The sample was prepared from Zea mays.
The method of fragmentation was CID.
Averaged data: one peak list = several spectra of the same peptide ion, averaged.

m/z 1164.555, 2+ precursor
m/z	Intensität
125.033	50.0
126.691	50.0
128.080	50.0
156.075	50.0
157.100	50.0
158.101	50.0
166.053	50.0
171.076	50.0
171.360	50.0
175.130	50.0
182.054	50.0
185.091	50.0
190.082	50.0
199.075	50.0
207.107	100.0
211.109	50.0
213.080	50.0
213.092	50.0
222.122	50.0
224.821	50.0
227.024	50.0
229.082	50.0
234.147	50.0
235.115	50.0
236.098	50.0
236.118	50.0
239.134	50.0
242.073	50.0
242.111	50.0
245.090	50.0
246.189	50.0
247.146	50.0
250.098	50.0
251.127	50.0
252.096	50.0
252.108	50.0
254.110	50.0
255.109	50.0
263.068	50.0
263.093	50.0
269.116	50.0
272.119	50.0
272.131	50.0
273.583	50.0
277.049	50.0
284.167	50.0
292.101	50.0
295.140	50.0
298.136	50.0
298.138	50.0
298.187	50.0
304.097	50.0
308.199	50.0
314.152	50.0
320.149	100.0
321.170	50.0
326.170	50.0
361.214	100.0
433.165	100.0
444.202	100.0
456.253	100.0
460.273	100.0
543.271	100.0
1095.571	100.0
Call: SPSTAVDM[+15.9949]SEVLAAYTNDVVSR
Probability correct: 90%
PTMs: oxidation on M8; Molecular formula: C97H158N26O38S; Monoisotopic mass: 2327.0951 Da; Protein: Cytochrome P450 71C3 (CYP71C3, P93703); Organism: Zea mays
Peak labels:
ion	m/z
y3 +VSR	361.214
y4 +V	460.273
b2 +SP	185.091
b3 +S	272.119
b5 +TA	444.202
b6 +V	543.271
b3-H2O	254.110
a2	157.100